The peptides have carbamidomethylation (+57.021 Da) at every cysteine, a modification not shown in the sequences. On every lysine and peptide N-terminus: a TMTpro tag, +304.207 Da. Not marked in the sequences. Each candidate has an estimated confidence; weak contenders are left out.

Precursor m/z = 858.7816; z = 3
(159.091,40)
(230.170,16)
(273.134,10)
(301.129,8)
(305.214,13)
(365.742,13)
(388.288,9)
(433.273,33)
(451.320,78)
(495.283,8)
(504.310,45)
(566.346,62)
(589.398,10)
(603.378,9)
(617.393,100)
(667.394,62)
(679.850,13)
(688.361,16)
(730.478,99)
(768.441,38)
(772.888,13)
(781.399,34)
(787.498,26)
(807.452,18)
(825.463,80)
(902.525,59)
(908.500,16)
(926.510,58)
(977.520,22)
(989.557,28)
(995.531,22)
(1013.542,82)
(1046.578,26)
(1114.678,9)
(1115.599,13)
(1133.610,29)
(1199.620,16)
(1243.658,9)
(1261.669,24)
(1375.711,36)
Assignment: QALLGDSGSQNWSTGTTDK
Conf.: almost certain
Chemical formula: C97[13C]14H178N26[15N]4O39
Precursor mass error: +0.4 ppm
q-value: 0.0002
From protein: Syntaxin-6 (STX6, O43752)
Protein's organism: Homo sapiens
Observed mass: 2573.323 Da
Annotated peaks:
y1 451.320
y2 566.346
y3 667.394
y4 768.441
y5 825.463
y6 926.510
y7 1013.542
y8 1199.620
b1 433.273
b2 504.310
b3 617.393
b4 730.478
b5 787.498
b6 902.525
b7 989.557
b8 1046.578
b9 1133.610
b10 1261.669
b11 1375.711
y5-H2O 807.452
y6-H2O 908.500
y7-H2O 995.531
b9-H2O 1115.599
b10-H2O 1243.658
a3 589.398
int NW-CO 273.134
int NW 301.129
Imm-W 159.091
whole tag 305.214

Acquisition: The sample material stems from Homo sapiens. The sample: strain: GSC456; material: glioblastoma stem cells; health: glioblastoma; fraction: 04. enzyme=trypsin. Mass spectrometer: Orbitrap Fusion Lumos. Fragmentation method: HCD.